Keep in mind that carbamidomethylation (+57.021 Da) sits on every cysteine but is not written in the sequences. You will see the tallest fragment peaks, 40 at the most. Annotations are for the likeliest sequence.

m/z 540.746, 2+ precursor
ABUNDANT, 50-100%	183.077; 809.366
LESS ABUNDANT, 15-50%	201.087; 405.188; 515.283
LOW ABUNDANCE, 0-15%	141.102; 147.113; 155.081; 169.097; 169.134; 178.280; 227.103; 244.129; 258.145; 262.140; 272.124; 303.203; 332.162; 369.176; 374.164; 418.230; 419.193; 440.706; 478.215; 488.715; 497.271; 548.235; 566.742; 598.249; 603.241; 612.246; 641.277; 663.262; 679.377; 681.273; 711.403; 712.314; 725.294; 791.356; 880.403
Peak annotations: {"147.11": "y1", "262.14": "y2", "478.22": "y4", "641.28": "y5", "712.31": "y6", "809.37": "y7", "405.19": "y7^2+", "880.40": "y8", "440.71": "y8^2+", "201.09": "b2", "272.12": "b3", "369.18": "b4", "791.36": "y7-H2O", "183.08": "b2-H2O", "244.13": "a3", "141.10": "internal AP-CO", "169.10": "internal AP", "332.16": "internal PAY", "419.19": "internal PAYS", "548.24": "internal PAYSE", "663.26": "internal PAYSED"}
Sequence: [Acetyl]-SAAPAYSEDK (99%)
Chemical formula: C46H69N11O19
Intensity explained: 75%
Bond coverage: 7 of 9
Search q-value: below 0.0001
Measured neutral mass: 1079.477 Da

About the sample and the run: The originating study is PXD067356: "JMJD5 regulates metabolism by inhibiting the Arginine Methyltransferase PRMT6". Organisms in this study: Homo sapiens and Mus musculus. Sample conditions: genotype: JMJD5 wild type. The protease here was trypsin. Precursors were fragmented using HCD; instrument: Orbitrap Fusion Lumos.